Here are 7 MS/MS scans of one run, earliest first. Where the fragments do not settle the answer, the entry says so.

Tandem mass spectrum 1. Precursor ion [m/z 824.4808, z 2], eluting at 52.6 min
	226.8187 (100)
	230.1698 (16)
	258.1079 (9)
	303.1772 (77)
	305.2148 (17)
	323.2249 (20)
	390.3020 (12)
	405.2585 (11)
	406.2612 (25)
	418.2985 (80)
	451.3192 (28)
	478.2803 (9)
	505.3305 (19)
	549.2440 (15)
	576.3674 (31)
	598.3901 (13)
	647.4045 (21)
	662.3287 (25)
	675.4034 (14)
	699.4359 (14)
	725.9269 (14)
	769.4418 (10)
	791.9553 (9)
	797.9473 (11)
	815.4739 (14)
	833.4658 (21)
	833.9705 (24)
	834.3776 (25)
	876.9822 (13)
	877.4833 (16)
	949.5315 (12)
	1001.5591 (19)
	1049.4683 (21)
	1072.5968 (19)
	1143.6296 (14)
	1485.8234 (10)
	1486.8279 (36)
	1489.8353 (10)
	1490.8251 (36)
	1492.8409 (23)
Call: (+304.21)-TVAAGSSATFK(+304.21)
Est. probability: 0.99
Other contenders: none found
Share of listed intensity explained: 27%
Ions assigned: 305.2148 [intact tag], 406.2612 [b1], 451.3192 [y1], 505.3305 [b2], 576.3674 [b3], 598.3901 [y2], 647.4045 [b4], 699.4359 [y3], 815.4739 [parent-H2O^2+], 949.5315 [b8], 1001.5591 [y7], 1072.5968 [y8], 1143.6296 [y9]

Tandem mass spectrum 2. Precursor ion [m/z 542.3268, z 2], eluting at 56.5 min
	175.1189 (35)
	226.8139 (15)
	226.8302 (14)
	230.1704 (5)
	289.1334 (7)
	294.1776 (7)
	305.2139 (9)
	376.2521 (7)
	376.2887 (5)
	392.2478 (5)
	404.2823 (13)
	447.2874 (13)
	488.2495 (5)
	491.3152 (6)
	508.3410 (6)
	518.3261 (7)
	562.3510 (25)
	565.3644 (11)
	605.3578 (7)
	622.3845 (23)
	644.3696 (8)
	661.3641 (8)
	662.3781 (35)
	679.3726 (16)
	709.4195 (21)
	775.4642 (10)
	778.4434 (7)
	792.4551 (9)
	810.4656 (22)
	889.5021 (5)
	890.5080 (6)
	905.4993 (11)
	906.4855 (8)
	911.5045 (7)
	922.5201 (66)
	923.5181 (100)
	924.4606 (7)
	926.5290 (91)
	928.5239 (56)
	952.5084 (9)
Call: (+304.21)-VSAFTVR
Est. probability: 0.99
Other contenders: none found
Share of listed intensity explained: 20%
Ions assigned: 175.1189 [y1], 305.2139 [intact tag], 376.2887 [a1], 404.2823 [b1], 491.3152 [b2], 562.3510 [b3], 709.4195 [b4], 792.4551 [b5-H2O], 810.4656 [b5]
Apparently also in the isolation window: (+304.21)-AAASGLNLGGGK(+304.21), charge 3, m/z 541.99; its peaks: 447.2874 [b2], 508.3410 [y2], 518.3261 [b3], 565.3644 [y3], 605.3578 [b4], 622.3845 [y4], 662.3781 [b5], 775.4642 [b6], 889.5021 [b7]

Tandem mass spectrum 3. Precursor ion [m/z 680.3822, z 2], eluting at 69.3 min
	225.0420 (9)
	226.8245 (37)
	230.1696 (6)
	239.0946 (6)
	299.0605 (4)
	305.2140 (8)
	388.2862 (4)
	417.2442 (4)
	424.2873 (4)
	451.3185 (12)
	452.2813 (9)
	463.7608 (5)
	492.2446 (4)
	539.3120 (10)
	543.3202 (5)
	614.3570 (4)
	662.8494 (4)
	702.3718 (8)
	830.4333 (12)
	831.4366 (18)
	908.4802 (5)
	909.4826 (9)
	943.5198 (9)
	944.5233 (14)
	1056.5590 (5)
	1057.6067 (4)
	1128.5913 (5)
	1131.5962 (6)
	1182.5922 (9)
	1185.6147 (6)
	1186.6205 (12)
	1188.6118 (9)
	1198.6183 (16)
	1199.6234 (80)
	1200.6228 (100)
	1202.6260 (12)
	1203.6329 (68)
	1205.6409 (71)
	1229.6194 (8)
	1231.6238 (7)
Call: (+304.21)-FSYQLIER
Est. probability: 0.90
Other contenders: none found
Share of listed intensity explained: 11%
Ions assigned: 305.2140 [intact tag], 417.2442 [y3], 424.2873 [a1], 452.2813 [b1], 539.3120 [b2], 702.3718 [b3], 830.4333 [b4], 908.4802 [y7], 943.5198 [b5]

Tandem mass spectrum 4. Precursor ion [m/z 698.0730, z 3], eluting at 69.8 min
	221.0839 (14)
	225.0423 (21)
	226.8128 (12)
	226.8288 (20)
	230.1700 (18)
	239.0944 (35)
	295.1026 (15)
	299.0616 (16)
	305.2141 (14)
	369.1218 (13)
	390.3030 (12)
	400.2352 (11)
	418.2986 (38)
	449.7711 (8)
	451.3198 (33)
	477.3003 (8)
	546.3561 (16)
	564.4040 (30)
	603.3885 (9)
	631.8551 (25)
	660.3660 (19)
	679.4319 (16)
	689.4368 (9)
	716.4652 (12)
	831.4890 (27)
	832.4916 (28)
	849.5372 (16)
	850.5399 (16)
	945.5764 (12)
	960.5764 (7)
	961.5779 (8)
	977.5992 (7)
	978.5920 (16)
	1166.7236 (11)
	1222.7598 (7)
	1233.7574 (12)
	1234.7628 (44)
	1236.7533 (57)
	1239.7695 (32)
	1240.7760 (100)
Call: (+304.21)-TAPPQVATAVAAQMK(+304.21)
Est. probability: 0.60
Other contenders: (+304.21)-AAVVARM(+15.99)QGHADLK(+304.21) as its M+1 isotope, probability 0.10
Ions assigned (top candidate): 305.2141 [intact tag], 451.3198 [y1], 477.3003 [b2], 546.3561 [a3]
Apparently also in the isolation window: (+304.21)-LQGIDLK(+304.21), charge 2, m/z 697.95; its peaks: 564.4040 [y2], 679.4319 [y3], 716.4652 [b4], 831.4890 [b5], 849.5372 [y5], 977.5992 [y6]

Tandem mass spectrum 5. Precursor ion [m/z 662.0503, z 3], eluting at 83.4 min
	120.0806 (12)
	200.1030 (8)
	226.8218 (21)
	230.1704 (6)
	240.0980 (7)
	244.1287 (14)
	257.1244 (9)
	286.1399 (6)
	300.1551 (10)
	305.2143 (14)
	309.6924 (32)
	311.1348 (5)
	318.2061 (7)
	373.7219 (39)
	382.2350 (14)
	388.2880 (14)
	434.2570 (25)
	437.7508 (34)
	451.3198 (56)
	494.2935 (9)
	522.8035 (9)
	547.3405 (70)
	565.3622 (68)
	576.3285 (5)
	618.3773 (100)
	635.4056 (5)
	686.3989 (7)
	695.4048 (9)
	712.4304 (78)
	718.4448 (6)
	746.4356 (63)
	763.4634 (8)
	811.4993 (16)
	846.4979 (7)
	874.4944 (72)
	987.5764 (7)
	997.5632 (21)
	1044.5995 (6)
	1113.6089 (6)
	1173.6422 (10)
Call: (+304.21)-ELAQQIGEVFNK(+304.21)
Est. probability: 0.99
Other contenders: none found
Share of listed intensity explained: 74%
Ions assigned: 120.0806 [F immonium], 200.1030 [int. AQ], 257.1244 [int. QQ], 286.1399 [int. GEV], 300.1551 [int. IGE], 305.2143 [intact tag], 434.2570 [b1], 451.3198 [y1], 547.3405 [b2], 565.3622 [y2], 618.3773 [b3], 695.4048 [y3-NH3], 712.4304 [y3], 718.4448 [a4], 746.4356 [b4], 811.4993 [y4], 846.4979 [a5], 874.4944 [b5], 987.5764 [b6], 997.5632 [y6], 1044.5995 [b7], 1173.6422 [b8]

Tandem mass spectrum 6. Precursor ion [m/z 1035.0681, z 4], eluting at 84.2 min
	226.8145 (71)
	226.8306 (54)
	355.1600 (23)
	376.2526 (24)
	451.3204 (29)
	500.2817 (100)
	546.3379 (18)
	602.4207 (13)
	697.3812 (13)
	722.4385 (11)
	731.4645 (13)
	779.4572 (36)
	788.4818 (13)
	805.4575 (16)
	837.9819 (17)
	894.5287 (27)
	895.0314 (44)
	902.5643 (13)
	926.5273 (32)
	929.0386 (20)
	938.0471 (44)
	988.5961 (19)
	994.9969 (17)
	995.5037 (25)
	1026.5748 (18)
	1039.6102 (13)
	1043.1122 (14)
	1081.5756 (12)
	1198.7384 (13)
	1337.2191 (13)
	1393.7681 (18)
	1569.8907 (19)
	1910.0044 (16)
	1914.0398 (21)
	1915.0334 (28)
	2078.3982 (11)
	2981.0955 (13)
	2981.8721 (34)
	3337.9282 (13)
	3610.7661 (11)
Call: (+304.21)-DAAPK(+304.21)PATGGSLLSPLGSQGMQAPQEIFGGDVK(+304.21)
Est. probability: 0.90
Other contenders: none found
Share of listed intensity explained: 39%
Ions assigned: 355.1600 [int. PQE], 451.3204 [y1], 546.3379 [b5^2+], 697.3812 [y10^2+], 722.4385 [y4], 779.4572 [y5], 837.9819 [b12^2+], 894.5287 [b13^2+], 895.0314 [b13^2+ isotope], 926.5273 [y6], 929.0386 [b14-H2O^2+], 938.0471 [b14^2+], 1039.6102 [y7], 1043.1122 [b16^2+], 1337.2191 [b22^2+], 1393.7681 [y10]

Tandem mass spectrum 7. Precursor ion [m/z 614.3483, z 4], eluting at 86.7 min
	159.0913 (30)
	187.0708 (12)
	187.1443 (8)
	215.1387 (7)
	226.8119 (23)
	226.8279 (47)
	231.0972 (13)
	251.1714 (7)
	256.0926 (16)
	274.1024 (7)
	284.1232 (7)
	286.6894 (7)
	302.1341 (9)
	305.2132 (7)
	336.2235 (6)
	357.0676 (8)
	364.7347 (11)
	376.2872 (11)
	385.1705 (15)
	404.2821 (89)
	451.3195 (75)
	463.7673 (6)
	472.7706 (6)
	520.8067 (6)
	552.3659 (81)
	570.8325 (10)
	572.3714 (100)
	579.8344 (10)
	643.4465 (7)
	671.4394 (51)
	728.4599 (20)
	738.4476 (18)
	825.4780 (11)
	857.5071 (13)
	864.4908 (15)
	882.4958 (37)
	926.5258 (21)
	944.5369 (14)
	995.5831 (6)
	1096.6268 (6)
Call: (+304.21)-VPAVGESITEATIGSWTK(+304.21)
Est. probability: 0.99
Other contenders: none found
Share of listed intensity explained: 81%
Ions assigned: 159.0913 [W immonium], 187.0708 [int. GE], 187.1443 [int. IT-CO], 215.1387 [int. IT], 231.0972 [int. TE], 256.0926 [int. GES-H2O], 274.1024 [int. GES], 284.1232 [int. TEA-H2O], 302.1341 [int. TEA], 305.2132 [intact tag], 376.2872 [a1], 404.2821 [b1], 451.3195 [y1], 552.3659 [y2], 572.3714 [b3], 643.4465 [a4], 671.4394 [b4], 728.4599 [b5], 738.4476 [y3], 825.4780 [y4], 857.5071 [b6], 864.4908 [y5-H2O], 882.4958 [y5], 926.5258 [b7-H2O], 944.5369 [b7], 995.5831 [y6], 1096.6268 [y7]

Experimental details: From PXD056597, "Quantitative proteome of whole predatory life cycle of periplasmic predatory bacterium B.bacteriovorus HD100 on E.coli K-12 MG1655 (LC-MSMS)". The sample was sourced from Bdellovibrio bacteriovorus HD100. Recorded for this sample: strain: HD100 and K-12 MG1655; material: cell pellet; genotype: wild type; medium: Ca/HEPES buffer. The protease used was trypsin. Mass spectrometer: Orbitrap Fusion Lumos.